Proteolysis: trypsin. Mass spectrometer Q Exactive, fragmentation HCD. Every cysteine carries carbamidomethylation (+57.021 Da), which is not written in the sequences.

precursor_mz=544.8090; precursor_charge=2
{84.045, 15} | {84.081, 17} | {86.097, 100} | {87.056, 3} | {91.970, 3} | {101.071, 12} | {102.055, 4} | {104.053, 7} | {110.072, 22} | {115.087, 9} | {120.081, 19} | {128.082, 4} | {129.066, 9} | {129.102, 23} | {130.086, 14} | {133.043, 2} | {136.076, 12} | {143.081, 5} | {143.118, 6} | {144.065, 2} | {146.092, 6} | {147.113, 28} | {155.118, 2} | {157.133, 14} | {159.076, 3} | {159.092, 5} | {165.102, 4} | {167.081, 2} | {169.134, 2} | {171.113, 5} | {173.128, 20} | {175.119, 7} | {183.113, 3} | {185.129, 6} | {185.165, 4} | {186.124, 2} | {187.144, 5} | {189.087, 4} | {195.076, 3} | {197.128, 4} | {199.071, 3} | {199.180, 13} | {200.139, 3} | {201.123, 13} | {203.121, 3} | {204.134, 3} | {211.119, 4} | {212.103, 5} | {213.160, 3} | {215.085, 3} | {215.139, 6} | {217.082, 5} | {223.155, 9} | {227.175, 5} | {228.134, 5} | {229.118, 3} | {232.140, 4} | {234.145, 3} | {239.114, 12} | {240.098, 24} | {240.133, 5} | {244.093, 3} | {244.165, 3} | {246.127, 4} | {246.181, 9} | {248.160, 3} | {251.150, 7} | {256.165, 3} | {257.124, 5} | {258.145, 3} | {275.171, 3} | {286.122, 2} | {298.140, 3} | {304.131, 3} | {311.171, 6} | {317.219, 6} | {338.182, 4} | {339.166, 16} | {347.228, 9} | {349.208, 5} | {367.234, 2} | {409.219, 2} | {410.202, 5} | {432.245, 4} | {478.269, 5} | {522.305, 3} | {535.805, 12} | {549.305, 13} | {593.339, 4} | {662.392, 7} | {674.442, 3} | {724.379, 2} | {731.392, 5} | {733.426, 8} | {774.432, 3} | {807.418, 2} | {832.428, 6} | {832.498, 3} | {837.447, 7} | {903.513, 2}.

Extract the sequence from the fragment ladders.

The precursor ion (m/z 544.8090, charge 2+) has a neutral mass of 1087.603 Da.

y ions, from the C-terminus, starting at water plus a proton (19.018):
y1 147.113: +128.095 = K
y2 246.181: +99.068 = V
y3 347.228: +101.047 = T
y4 478.269: +131.041 = M
y5 549.305: +71.036 = A
y6 662.392: +113.087 = L/I
y7 733.426: +71.034 = A
y8 832.498: +99.072 = V
From the last y ion to the whole peptide (MH+): 256.11 = a gap consistent with Q + Q

Putting the steps together: [256.11]VALAMTVK. This is not a full sequence. Any L could be I.

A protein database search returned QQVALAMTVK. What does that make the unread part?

The gap of 256.11 is QQ, calculated 256.117.
Calculated mass 1087.606 Da; observed 1087.603 Da.

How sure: 0.99
Annotated peaks:
- y1, 147.113
- y2, 246.181
- y3, 347.228
- y4, 478.269
- y5, 549.305
- y6, 662.392
- y7, 733.426
- y8, 832.498
- b2, 257.124
- y1-H2O, 129.102
- y1-NH3, 130.086
- b2-H2O, 239.114
- b2-NH3, 240.098
- b3-H2O, 338.182
- b3-NH3, 339.166
- b4-H2O, 409.219
- b4-NH3, 410.202
- b5-H2O, 522.305
- b6-H2O, 593.339
- b7-H2O, 724.379
- a1, 101.071
- parent-H2O++, 535.805
- VA-CO internal, 143.118
- AL-CO internal, 157.133
- VA internal, 171.113
- TV-CO internal, 173.128
- TV-H2O internal, 183.113
- AL internal, 185.129
- QV-CO internal, 200.139
- TV internal, 201.123
- QV internal, 228.134
- ALA internal, 256.165
- AMT-H2O internal, 286.122
- AMT internal, 304.131
- immonium Q-NH3, 84.045
- immonium K-NH3, 84.081
- immonium L/I, 86.097
- immonium M, 104.053